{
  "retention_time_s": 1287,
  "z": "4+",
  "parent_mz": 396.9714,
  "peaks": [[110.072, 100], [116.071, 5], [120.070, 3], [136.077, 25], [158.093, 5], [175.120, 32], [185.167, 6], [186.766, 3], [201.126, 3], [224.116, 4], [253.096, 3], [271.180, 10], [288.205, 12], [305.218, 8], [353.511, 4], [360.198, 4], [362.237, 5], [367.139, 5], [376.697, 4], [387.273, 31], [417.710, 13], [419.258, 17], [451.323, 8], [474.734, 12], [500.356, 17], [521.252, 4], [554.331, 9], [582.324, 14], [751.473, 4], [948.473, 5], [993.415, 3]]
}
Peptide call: (tmtpro)-GGYHDNHIVIR [99%]
Modified residues: a TMTpro tag on the N-terminus
Formula: C64[13C]7H110N20[15N]2O19
Mass error: +4.5 ppm
Explained intensity: 86%
Cleavages seen: 10 of 10
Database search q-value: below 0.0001
Source protein: E3 ubiquitin-protein ligase HECW2 (Hecw2, Q6I6G8)
Position in protein: 1475-1485
Organism: Mus musculus
Neutral mass: 1583.856 Da
Order not fixed by the main ion series: none
Labelled peaks:
  175.120 y1
  288.205 y2
  387.273 y3
  500.356 y4
  751.473 y6
  362.237 b1
  419.258 b2
  582.324 b3
  360.198 b4 2+
  417.710 b5 2+
  474.734 b6 2+
  158.093 y1-NH3
  271.180 y2-NH3
  554.331 a3
  253.096 int. HD
  367.139 int. HDN
  110.072 imm H
  136.077 imm Y
  305.218 intact tag

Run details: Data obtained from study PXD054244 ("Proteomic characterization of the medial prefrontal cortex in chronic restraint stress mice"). The specimen is from Mus musculus. Recorded for this sample: material: medial prefrontal cortex. The proteins had been digested by trypsin. The instrument in this experiment was Orbitrap Fusion Lumos.